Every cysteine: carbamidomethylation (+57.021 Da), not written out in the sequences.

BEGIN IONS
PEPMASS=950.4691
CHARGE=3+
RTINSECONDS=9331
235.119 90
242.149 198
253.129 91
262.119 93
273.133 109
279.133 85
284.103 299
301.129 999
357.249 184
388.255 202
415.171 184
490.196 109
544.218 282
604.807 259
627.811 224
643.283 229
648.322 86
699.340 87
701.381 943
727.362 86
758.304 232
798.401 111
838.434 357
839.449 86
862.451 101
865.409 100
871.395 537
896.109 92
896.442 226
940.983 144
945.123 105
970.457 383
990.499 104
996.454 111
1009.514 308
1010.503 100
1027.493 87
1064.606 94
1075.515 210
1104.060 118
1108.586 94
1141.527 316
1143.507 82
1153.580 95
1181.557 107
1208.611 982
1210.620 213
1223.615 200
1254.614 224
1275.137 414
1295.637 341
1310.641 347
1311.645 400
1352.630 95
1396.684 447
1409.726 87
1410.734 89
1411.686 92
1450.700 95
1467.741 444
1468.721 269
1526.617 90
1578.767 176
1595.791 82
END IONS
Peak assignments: {"235.119": "int(HP)", "242.149": "int(IQ)", "273.133": "a2", "301.129": "b2", "388.255": "y3", "415.171": "b3", "544.218": "b4", "604.807": "y10 2+", "627.811": "b11 2+", "643.283": "b5", "648.322": "y11 2+", "701.381": "y6", "727.362": "b13 2+", "758.304": "b6", "798.401": "y14 2+", "838.434": "y7", "871.395": "b7", "896.109": "y24 3+", "896.442": "y24 3+ isotope", "970.457": "b8", "1027.493": "b9", "1104.060": "y20 2+", "1141.527": "b10", "1153.580": "y21 2+", "1208.611": "y10", "1254.614": "b11", "1275.137": "y23 2+", "1295.637": "y11", "1396.684": "y12", "1450.700": "y13-NH3", "1467.741": "y13", "1578.767": "y14-NH3", "1595.791": "y14"}
Peptide matches:
1. YHNEVDIVGNIQATSPCLHPTDLQK (99%)
Modifications: only the fixed ones; Precursor error: +1.4 ppm; Backbone bonds with an ion: 18 of 24; Protein's organism: Homo sapiens

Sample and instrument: Material from Homo sapiens was analysed. Conditions of this sample: material: peripheral blood mononuclear cell nuclear extract; treatment: none (nuclear proteome); extract: nuclear extract, FASP digest; method: label-free, SAX fractionation; fraction: SAX pH 6. The experiment used HCD for fragmentation.